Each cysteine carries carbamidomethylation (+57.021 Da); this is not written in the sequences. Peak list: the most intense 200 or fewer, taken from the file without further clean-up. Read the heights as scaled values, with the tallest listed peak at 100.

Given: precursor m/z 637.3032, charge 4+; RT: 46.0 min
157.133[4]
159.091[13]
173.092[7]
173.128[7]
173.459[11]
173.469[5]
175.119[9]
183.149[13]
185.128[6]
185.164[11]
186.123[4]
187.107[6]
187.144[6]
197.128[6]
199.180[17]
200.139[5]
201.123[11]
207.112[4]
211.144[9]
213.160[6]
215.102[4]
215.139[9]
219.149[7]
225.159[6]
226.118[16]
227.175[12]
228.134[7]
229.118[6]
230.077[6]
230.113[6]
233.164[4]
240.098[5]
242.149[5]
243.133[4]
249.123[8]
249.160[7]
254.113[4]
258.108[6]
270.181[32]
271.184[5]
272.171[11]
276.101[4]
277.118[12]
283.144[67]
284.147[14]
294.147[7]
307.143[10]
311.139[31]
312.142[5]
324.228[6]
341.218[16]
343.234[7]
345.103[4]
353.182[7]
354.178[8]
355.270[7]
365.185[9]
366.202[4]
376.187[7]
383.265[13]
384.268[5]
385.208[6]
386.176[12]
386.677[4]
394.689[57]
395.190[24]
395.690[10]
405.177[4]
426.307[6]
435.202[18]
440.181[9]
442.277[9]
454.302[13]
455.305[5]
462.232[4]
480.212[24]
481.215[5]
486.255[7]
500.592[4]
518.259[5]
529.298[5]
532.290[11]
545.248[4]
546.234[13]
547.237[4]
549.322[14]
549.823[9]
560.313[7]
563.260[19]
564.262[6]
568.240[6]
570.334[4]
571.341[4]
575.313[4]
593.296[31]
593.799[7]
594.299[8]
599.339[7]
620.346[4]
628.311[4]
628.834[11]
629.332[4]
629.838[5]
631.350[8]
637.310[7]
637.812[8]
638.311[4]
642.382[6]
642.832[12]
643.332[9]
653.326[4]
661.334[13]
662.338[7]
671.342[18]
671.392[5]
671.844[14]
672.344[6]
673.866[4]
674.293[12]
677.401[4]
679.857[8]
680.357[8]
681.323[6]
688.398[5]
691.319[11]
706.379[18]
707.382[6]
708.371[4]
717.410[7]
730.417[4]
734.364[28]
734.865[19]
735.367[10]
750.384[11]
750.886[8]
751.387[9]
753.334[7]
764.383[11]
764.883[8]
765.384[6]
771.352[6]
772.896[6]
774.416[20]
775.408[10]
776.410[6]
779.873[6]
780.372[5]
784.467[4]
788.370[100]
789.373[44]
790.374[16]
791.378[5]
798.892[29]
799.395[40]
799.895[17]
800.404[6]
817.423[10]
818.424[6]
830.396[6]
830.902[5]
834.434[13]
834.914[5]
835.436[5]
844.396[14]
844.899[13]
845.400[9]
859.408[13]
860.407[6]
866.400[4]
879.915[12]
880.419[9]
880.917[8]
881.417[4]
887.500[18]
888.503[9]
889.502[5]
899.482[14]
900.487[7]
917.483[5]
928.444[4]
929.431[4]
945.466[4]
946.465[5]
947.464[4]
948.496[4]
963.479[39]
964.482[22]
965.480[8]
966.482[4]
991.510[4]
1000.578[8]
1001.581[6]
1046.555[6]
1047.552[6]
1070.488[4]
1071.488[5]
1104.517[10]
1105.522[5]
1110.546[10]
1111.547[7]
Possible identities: not identified

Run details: Cleavage enzyme: trypsin. Fragment spectra were generated by HCD and measured on Orbitrap Fusion.